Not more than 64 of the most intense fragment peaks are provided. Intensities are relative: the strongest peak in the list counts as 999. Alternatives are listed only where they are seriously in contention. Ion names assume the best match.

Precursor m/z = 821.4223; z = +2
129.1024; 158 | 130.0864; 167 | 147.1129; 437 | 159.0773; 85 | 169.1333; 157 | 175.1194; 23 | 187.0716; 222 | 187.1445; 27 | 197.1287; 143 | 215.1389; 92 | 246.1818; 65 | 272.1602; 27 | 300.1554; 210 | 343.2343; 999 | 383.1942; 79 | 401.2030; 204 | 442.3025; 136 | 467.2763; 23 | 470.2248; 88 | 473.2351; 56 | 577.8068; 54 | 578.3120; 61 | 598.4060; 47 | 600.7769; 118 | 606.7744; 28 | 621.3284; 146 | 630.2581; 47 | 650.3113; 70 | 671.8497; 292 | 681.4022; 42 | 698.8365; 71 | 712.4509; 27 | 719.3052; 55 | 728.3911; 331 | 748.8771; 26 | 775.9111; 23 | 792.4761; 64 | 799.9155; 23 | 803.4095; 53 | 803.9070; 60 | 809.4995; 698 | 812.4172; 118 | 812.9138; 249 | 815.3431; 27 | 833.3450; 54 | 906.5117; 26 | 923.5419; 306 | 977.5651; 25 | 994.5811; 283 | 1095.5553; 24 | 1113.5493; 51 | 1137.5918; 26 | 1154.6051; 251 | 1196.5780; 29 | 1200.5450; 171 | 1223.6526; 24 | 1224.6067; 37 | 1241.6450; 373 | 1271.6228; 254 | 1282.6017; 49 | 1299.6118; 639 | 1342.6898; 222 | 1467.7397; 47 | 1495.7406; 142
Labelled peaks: y(1) 147.11; y(2) 246.18; y(3) 343.23; y(4) 442.30; y(5) 598.41; y(6) 712.45; y(7) 809.50; y(8) 923.54; y(9) 994.58; y(10) 1154.61; y(10)++ 577.81; y(11) 1241.65; y(11)++ 621.33; y(12) 1342.69; y(12)++ 671.85; y(13)++ 728.39; b(2) 187.07; b(3) 300.16; b(4) 401.20; b(7) 719.31; b(8) 833.35; b(11) 1200.55; b(11)++ 600.78; b(12) 1299.61; b(12)++ 650.31; b(13)++ 698.84; b(14) 1495.74; y(1)-H2O 129.10; y(1)-NH3 130.09; y(7)-NH3 792.48; y(8)-NH3 906.51; y(10)-NH3 1137.59; y(11)-NH3 1224.61; b(4)-H2O 383.19; b(5)-H2O 470.22; b(6)-H2O 630.26; b(8)-H2O 815.34; a(2) 159.08; a(3) 272.16; a(12) 1271.62; a(14) 1467.74; precursor-H2O++ 812.42; precursor-NH3++ 812.91; int(VP-CO) 169.13; int(IT-CO) 187.14; int(VP) 197.13; int(IT) 215.14; int(PNRV) 467.28; y(10)++ 13C 578.31
Assignment: GEITSC(cam)ANPNRVPVK (secure)
Mods: carbamidomethylation on C6; Chemical formula: C68H116N22O23S; Monoisotopic mass: 1640.8304 Da; Precursor mass error: -0.2 ppm; Intensity explained: 94%; Backbone bonds with an ion: 13 of 14; Observed mass: 1640.830 Da

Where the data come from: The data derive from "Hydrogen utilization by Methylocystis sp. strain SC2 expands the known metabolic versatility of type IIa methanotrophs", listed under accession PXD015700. The sample comes from Methylocystis hydrogenophila. Sample conditions: strain: SC2; material: cells. The digest was prepared with trypsin. Acquisition instrument: Q Exactive.